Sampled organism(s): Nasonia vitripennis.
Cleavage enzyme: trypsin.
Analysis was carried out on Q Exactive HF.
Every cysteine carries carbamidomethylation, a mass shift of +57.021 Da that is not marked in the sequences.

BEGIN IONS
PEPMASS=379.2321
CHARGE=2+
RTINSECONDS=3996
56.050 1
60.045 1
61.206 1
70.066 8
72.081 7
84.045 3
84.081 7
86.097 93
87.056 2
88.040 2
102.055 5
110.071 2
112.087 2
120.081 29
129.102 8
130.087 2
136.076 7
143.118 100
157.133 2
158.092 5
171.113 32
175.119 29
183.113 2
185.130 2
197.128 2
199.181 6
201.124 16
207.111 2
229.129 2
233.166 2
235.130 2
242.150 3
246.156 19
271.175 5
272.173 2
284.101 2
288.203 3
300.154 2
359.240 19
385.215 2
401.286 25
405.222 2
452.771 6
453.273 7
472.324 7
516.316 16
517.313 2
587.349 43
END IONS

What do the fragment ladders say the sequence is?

At charge 2+, a precursor m/z of 379.2321 gives a neutral mass of 756.450 Da.

Reading from the C-terminal end, the y series starts at water plus a proton (19.018):
y1 175.119: +156.101 = R
y2 288.203: +113.084 = L/I
y3 401.286: +113.083 = L/I
y4 516.316: +115.030 = D
y5 587.349: +71.033 = A
Whole peptide (MH+) minus the last y ion: 170.11 = tentatively A + V, or G + L/I, order unknown

b series, read from the N-terminus, beginning at a proton (1.007):
b2 171.113: +170.106 = tentatively A + V, or G + L/I, order unknown
b3 242.150: +71.037 = A

So far the sequence reads <gap 170.106>ADLLR, with masses in place of the unread parts. Mass does not tell L from I, so L stands for either.

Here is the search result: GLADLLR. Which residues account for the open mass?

GL accounts for the 170.106 gap (calc. 170.106).
Peptide mass: 756.449 Da (calculated).

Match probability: 95%
Ions assigned:
86.097,immonium L/I
88.040,immonium D
112.087,immonium R-NH3
143.118,a2
157.133,LA-CO internal
158.092,y1-NH3
171.113,b2
175.119,y1
185.130,LA internal
242.150,b3
271.175,y2-NH3
288.203,y2
300.154,LAD internal
401.286,y3
516.316,y4
587.349,y5